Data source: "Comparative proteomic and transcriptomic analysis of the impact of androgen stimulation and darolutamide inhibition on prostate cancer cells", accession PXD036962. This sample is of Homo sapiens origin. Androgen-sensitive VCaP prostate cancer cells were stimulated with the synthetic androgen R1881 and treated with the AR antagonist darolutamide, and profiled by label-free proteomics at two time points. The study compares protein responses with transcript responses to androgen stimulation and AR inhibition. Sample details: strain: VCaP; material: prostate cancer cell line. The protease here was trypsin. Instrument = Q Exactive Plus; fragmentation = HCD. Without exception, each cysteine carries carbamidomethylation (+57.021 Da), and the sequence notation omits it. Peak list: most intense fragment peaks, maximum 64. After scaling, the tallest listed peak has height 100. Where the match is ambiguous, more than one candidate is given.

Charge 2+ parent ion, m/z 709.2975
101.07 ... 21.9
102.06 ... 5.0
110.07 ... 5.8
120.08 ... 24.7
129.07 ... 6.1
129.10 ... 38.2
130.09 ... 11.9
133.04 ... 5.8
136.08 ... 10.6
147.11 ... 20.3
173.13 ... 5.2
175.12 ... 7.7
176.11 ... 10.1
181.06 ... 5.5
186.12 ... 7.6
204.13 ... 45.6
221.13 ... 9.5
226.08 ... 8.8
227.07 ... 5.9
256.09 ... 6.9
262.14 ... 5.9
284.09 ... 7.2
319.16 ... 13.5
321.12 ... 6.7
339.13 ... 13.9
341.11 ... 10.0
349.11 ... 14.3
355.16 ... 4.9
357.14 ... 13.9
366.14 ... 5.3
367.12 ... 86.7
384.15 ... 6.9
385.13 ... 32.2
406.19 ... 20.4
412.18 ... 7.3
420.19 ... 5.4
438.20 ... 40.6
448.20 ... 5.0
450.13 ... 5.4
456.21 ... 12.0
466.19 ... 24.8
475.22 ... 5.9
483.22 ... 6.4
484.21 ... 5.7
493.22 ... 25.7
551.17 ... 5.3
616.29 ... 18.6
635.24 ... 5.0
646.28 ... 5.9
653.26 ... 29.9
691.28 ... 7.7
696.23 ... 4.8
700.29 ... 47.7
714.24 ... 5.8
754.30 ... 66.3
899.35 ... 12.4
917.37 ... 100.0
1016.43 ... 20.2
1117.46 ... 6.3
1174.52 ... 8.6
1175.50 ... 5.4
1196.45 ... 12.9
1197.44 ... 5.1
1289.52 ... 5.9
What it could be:
- QN[+0.9840]GTVYTCSSDGK	0.99
Molecular formula: C56H88N16O25S
Monoisotopic mass: 1416.5827 Da
Matched intensity: 60%
Cleavages seen: 9 of 12
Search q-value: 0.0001
Source protein: General transcription factor 3C polypeptide 4 (GTF3C4, Q9UKN8)
Species: Homo sapiens
Residues whose order the peaks leave open: Q1-T4
Ions assigned:
101.07 ... 21.9 (a1+)
102.06 ... 5.0 (?)
110.07 ... 5.8 (?)
120.08 ... 24.7 (?)
129.07 ... 6.1 (?)
129.10 ... 38.2 (y1-H2O+)
130.09 ... 11.9 (y1-NH3+)
133.04 ... 5.8 (immonium C(cam))
136.08 ... 10.6 (immonium Y)
147.11 ... 20.3 (y1+)
173.13 ... 5.2 (?)
175.12 ... 7.7 (?)
176.11 ... 10.1 (?)
181.06 ... 5.5 (?)
186.12 ... 7.6 (y2-H2O+)
204.13 ... 45.6 (y2+)
221.13 ... 9.5 (?)
226.08 ... 8.8 (b2-H2O+)
227.07 ... 5.9 (b2-NH3+)
256.09 ... 6.9 (?)
262.14 ... 5.9 (?)
284.09 ... 7.2 (b3-NH3+)
319.16 ... 13.5 (y3+)
321.12 ... 6.7 (?)
339.13 ... 13.9 (?)
341.11 ... 10.0 (?)
349.11 ... 14.3 (?)
355.16 ... 4.9 (?)
357.14 ... 13.9 (?)
366.14 ... 5.3 (?)
367.12 ... 86.7 (?)
384.15 ... 6.9 (b4-H2O+)
385.13 ... 32.2 (b4-NH3+)
406.19 ... 20.4 (y4+)
412.18 ... 7.3 (?)
420.19 ... 5.4 (?)
438.20 ... 40.6 (?)
448.20 ... 5.0 (?)
450.13 ... 5.4 (int CSSD)
456.21 ... 12.0 (?)
466.19 ... 24.8 (?)
475.22 ... 5.9 (y5-H2O+)
483.22 ... 6.4 (b5-H2O+)
484.21 ... 5.7 (b5-NH3+)
493.22 ... 25.7 (y5+)
551.17 ... 5.3 (?)
616.29 ... 18.6 (?)
635.24 ... 5.0 (y6-H2O+)
646.28 ... 5.9 (b6-H2O+)
653.26 ... 29.9 (y6+)
691.28 ... 7.7 (?)
696.23 ... 4.8 (?)
700.29 ... 47.7 (p-H2O++)
714.24 ... 5.8 (?)
754.30 ... 66.3 (y7+)
899.35 ... 12.4 (y8-H2O+)
917.37 ... 100.0 (y8+)
1016.43 ... 20.2 (y9+)
1117.46 ... 6.3 (?)
1174.52 ... 8.6 (?)
1175.50 ... 5.4 (?)
1196.45 ... 12.9 (b11-H2O+)
1197.44 ... 5.1 (b11-NH3+)
1289.52 ... 5.9 (?)